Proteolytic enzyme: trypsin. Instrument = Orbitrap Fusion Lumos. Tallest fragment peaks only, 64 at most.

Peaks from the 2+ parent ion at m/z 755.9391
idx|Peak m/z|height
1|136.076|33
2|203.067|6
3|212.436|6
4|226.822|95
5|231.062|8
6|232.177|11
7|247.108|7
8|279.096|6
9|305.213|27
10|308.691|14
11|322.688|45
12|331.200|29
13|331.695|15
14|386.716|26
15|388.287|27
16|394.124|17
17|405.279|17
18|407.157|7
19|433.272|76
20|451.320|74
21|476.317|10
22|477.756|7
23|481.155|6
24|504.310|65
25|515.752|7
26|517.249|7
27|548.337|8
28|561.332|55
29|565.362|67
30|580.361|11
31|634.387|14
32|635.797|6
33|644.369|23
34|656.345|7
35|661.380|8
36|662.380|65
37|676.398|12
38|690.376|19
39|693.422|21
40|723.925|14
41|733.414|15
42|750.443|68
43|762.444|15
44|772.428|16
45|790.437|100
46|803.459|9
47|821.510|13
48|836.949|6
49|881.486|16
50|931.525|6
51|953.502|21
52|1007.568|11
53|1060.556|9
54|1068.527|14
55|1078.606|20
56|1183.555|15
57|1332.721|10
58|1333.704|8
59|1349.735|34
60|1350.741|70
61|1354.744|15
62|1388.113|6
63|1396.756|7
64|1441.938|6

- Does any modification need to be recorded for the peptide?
  Yes. Reportable: a TMTpro tag on the N-terminus and a TMTpro tag on K8.

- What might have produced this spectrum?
  #1 [TMTpro]-QAGELQEK[TMTpro], 99%

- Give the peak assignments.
  451.320 y1; 580.361 y2; 821.510 y4; 1007.568 y6; 1078.606 y7; 433.272 b1; 504.310 b2; 561.332 b3; 690.376 b4; 803.459 b5; 931.525 b6; 1060.556 b7; 405.279 a1; 476.317 a2; 305.213 tag ion
Probably mixed in: [TMTpro]-GAAGTQYDDSNMGQNK[TMTpro] (3+, m/z 755.71): 565.362 y2; 662.380 b5; 693.422 y3; 750.443 y4; 790.437 b6; 881.486 y5; 953.502 b7; 1068.527 b8; 1183.555 b9